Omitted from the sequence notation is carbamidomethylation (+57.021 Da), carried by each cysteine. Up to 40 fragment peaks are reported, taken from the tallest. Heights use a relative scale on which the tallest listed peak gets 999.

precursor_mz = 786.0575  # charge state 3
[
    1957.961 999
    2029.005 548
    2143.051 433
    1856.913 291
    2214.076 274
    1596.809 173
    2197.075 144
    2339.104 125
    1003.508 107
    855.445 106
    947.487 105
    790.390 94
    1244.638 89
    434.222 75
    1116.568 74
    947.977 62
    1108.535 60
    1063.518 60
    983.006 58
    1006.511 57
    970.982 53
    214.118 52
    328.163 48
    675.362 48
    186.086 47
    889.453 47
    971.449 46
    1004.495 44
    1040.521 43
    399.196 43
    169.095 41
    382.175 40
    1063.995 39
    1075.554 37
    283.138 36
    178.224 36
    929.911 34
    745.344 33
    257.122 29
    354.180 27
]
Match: AAANATM(ox)INTHQINVDQISAEK (99%)
Mods: oxidation on M7; Monoisotopic mass: 2355.1489 Da; Precursor mass error: +0.8 ppm; Explained intensity: 83%; Backbone bonds with an ion: 14 of 21; Source protein: Regulatory protein zeste (z, P09956); Neutral mass: 2355.151 Da; Specificity: one end was not made by the enzyme; Residues whose order the peaks leave open: N9-H11, Q17-I18, S19-K22
Peak annotations:
ion	m/z
int. AN	186.086
b3	214.118
int. AAN	257.122
b4	328.163
b5-NH3	382.175
b5	399.196
y4	434.222
y6	675.362
y7	790.390
y15++	855.445
y8	889.453
y17-NH3++	970.982
y9	1003.508
y18-NH3++	1006.511
y19-NH3++	1063.518
y10	1116.568
y11	1244.638
y14	1596.809
y16	1856.913
y17	1957.961
y18	2029.005
y19	2143.051
y20-NH3	2197.075
y20	2214.076

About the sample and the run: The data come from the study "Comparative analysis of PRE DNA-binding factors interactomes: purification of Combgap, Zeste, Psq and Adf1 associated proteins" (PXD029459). The sample comes from Drosophila melanogaster. Sample conditions: strain: S2 cells; material: nuclear extract; extract: immunoprecipitation eluate. Protein cleavage by trypsin. The instrument was Orbitrap Fusion Lumos.